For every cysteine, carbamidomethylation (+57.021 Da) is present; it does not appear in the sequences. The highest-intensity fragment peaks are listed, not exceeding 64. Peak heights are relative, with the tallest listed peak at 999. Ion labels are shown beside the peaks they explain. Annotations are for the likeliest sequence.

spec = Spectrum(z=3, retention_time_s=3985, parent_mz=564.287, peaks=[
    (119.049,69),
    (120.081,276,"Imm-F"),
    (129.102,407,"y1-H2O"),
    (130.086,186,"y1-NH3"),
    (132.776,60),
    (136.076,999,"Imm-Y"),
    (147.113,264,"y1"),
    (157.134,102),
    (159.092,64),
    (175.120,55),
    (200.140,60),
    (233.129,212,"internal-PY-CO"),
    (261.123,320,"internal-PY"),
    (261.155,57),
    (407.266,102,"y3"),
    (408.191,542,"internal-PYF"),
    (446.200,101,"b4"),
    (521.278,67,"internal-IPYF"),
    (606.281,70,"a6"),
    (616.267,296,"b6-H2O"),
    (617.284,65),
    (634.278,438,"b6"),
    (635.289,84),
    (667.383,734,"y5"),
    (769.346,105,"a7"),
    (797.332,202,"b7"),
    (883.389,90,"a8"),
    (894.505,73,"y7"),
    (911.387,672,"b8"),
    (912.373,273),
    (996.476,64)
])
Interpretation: SRSDTSYNIPYFIK
Conf.: 0.99
Matched intensity: 87%; Backbone bonds with an ion: 7 of 13; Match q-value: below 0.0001; Species: Streptococcus mutans; Observed mass: 1689.839 Da

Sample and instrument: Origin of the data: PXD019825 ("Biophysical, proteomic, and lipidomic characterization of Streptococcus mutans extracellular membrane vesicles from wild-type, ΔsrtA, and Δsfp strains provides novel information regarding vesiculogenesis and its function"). The sample was taken from Streptococcus mutans serotype C. Experimental condition: material: cytoplasmic membrane; medium: Terleckyj defined medium; genotype: srtA deletion. Digestion enzyme: trypsin. The mass spectrometer was Q Exactive HF.